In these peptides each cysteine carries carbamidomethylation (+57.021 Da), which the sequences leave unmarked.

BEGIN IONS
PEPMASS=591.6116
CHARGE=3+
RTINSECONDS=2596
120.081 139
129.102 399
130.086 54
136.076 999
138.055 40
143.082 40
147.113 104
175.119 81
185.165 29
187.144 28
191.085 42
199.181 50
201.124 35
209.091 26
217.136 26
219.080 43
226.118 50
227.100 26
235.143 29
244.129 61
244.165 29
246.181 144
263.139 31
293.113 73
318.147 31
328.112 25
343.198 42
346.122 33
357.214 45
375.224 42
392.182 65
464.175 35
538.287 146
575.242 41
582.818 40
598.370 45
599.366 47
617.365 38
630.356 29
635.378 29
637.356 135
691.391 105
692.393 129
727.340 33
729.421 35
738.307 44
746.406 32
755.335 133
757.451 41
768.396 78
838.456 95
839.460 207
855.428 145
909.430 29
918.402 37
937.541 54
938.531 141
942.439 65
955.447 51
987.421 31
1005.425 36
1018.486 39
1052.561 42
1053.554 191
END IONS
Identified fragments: 136.076 (immonium Y); 129.102 (y1-H2O); 538.287 (y4); 855.428 (y7); 246.181 (y2); 637.356 (y5); 755.335 (b6); 147.113 (y1); 768.396 (y6); 293.113 (internal YE); 392.182 (internal VYE); 130.086 (y1-NH3); 357.214 (y3-H2O); 738.307 (b6-NH3); 219.080 (internal SM); 191.085 (internal SM-CO); 375.224 (y3); 575.242 (b5-NH3); 1018.486 (y8); 918.402 (b7); 1005.425 (b8); 464.175 (internal YDQG); 727.340 (a6); 318.147 (internal SMV); 263.139 (internal VY); 987.421 (b8-H2O); 235.143 (internal VY-CO)
Rank 1: KYDQGYYSMVYEVK
Chance of being right: 98%
Other possibilities: none close
Theoretical neutral mass: 1771.8127 Da
Precursor error: +0.1 ppm
Bonds covered: 8 of 13
Neutral mass: 1771.813 Da
Residues whose order the peaks leave open: K1-Y6

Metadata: Recorded for this sample: organism: Metallosphaera javensis and Candidatus Micrarchaeota ARM-1; material: whole cells; treatment: co-culture with symbiont ARM-1. Cleavage enzyme: trypsin. Acquired on Orbitrap Exploris 480 with HCD.